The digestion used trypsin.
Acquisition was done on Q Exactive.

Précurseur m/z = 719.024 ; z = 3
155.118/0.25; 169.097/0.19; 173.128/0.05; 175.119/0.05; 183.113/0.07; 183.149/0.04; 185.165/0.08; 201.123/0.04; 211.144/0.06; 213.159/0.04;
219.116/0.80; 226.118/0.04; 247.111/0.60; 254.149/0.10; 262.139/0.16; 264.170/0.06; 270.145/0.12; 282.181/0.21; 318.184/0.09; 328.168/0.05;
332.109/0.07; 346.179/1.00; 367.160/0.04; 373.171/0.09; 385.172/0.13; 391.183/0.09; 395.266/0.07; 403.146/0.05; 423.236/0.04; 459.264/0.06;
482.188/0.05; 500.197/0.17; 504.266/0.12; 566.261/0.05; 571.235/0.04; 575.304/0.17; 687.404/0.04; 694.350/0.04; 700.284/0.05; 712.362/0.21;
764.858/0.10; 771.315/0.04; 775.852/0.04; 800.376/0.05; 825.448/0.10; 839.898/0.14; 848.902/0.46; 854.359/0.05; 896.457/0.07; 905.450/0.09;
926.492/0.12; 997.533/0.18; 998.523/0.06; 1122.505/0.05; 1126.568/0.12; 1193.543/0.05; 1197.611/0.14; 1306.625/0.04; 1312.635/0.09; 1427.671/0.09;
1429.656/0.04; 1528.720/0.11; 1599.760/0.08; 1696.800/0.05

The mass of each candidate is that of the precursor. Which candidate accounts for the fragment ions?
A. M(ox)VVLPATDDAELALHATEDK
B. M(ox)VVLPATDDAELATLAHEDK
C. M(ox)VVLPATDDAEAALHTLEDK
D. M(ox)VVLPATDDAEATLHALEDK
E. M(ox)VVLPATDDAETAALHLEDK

Option D: M(ox)VVLPATDDAEATLHALEDK. b and y ions matched: 17 for A, 18 for B, 19 for C, 22 for D and 19 for E.

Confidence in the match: high, 99%
Annotated peaks:
internal PA: 169.097
b2-CH4SO: 183.113
internal LP-CO: 183.149
internal VL-CO: 185.165
internal LP: 211.144
internal VL: 213.159
a2: 219.116
b2: 247.111
y2: 262.139
internal PAT: 270.145
b3-CH4SO: 282.181
a3: 318.184
b3-H2O: 328.168
internal TDD: 332.109
b3: 346.179
y3-H2O: 373.171
internal PATD: 385.172
y3: 391.183
b4-CH4SO: 395.266
internal ATDD: 403.146
internal ATLH: 423.236
b4: 459.264
internal PATDD: 500.197
y4: 504.266
internal PATDDA: 571.235
y5: 575.304
y6-H2O: 694.350
y6: 712.362
y14++: 764.858
y15++: 800.376
y7: 825.448
y16-H2O++: 839.898
y16++: 848.902
y17++: 905.450
y8: 926.492
y9: 997.533
y10: 1126.568
y11: 1197.611
y12: 1312.635
y13: 1427.671
y14: 1528.720
y15: 1599.760
y16: 1696.800